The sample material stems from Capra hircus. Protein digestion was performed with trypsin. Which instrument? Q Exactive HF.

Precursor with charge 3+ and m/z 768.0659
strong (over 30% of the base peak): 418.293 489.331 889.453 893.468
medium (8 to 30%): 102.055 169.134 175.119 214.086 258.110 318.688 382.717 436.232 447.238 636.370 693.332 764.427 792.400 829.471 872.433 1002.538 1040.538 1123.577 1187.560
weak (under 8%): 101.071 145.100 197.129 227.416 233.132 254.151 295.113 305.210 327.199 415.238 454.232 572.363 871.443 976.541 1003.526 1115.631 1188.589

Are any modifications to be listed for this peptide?
Yes, the peptide has an iTRAQ 8-plex tag on the N-terminus, oxidation on M3 and oxidation on M7.

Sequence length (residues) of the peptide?
Its length is 17 residues.

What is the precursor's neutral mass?
2301.176 Da, found by subtracting 1.00728 from the m/z and multiplying the difference by 3.

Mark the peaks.
175.12 = y1 +R; 436.23 = y3 +NF; 693.33 = y6 +GAE; 792.40 = y7 +V; 889.45 = y8 +P; 1002.54 = y9 +L; 1115.63 = y10 +I; 418.29 = b1 +(+304.21)-L; 489.33 = b2 +A; 636.37 = b3 +M(+15.99); 764.43 = b4 +Q; 893.47 = b5 +E; 1040.54 = b6 +F; 871.44 = y8-H2O; 872.43 = y8-NH3; 829.47 = b5-CH4SO; 976.54 = b6-CH4SO; 1123.58 = b7-CH4SO; 169.13 = int. PV-CO; 197.13 = int. PV; 254.15 = int. PVG; 258.11 = int. QE; 295.11 = int. FM(+15.99); 454.23 = int. PVGAE; 101.07 = immonium Q; 102.06 = immonium E; 305.21 = whole tag

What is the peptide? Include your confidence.
(+304.21)-LAM(+15.99)QEFM(+15.99)ILPVGAENFR
How sure: secure, 99%

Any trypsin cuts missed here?
None were missed.